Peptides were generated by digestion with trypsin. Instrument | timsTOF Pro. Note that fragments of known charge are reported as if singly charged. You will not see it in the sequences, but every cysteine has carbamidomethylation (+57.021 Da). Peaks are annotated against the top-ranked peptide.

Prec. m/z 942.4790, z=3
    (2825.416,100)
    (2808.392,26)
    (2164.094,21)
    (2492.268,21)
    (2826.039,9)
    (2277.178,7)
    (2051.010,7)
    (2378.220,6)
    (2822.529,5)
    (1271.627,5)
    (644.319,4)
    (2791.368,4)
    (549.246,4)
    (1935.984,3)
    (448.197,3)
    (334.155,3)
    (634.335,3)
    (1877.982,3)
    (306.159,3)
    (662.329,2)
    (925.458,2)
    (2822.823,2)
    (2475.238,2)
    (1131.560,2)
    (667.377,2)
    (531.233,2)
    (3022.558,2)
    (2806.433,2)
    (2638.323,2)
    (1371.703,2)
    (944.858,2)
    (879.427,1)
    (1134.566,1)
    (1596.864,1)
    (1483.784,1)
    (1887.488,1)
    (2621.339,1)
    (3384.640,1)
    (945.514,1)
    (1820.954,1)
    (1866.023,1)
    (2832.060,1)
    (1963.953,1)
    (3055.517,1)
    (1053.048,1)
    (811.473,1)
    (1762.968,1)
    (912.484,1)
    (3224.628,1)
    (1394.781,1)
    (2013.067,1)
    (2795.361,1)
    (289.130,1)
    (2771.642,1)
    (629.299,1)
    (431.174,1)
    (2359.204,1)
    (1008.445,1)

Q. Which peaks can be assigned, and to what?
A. 811.473: y7, 1134.566: y9, 1271.627: y10, 1483.784: y12, 1596.864: y13, 1820.954: y15, 1935.984: y16, 2051.010: y17, 2164.094: y18, 2277.178: y19, 2378.220: y20, 2492.268: y21, 334.155: b2, 448.197: b3, 549.246: b4, 662.329: b5, 2475.238: y21-NH3, 2621.339: y22-H2O, 431.174: b3-NH3, 531.233: b4-H2O, 644.319: b5-H2O, 306.159: a2, 634.335: a5, 2825.416: precursor

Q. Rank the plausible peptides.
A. WFNTILDDSHLLVHCYLSSLVHR [confident]

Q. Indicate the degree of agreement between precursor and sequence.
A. Since the calculated m/z is 942.4779, the error works out to +1.2 ppm.

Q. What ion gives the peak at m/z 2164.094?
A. That's y18 at m/z 2164.094, in other words the last 18 residues (LDDSHLLVHCYLSSLVHR), charge 1+.

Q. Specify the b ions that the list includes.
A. b2, b3, b4 and b5.